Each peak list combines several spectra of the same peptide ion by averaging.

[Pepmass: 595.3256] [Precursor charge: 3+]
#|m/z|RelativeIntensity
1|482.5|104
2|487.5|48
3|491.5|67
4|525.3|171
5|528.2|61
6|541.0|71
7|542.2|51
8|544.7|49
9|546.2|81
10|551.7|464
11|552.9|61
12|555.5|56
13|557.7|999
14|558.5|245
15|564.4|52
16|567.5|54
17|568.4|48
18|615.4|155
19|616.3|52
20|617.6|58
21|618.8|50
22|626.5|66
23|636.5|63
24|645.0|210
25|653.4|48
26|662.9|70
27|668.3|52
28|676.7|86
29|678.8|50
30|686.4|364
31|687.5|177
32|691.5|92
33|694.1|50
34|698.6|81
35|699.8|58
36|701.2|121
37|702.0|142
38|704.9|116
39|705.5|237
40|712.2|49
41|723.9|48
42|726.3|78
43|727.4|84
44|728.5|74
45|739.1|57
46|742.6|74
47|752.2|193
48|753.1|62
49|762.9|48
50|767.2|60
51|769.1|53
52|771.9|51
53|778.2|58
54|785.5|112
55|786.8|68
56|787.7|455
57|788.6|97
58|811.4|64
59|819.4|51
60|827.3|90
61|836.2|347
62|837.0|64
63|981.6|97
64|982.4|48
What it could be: {"IPATLVTDSTVASIMHK": "99%"}
Formula: C78H134N20O25S; Theoretical neutral mass: 1782.9550 Da; Bond coverage: 7 of 16; Protein: Methylthioribose-1-phosphate isomerase (mri1, O60185); Position in protein: 210-226; Organism: Schizosaccharomyces pombe; Order taken from the database: T4-L5, V6-T10, S13-K17
Peaks accounted for: y16(3+) at 557.7 | y15(2+) at 787.7 | y6 at 686.4 | y16(2+) at 836.2 | y12(2+) at 645.0 | y14(2+) at 752.2 | y6 iso1 at 687.5 | y5 at 615.4 | y7 at 785.5 | b10-18 at 981.6 | b14-18(2+) at 676.7 | y5 iso1 at 616.3 | b10-18 iso1 at 982.4

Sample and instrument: In terms of species, the sample is from Schizosaccharomyces pombe. The technique used to fragment the peptides was CID. Fragment masses are of low resolution, good to about 0.5 m/z.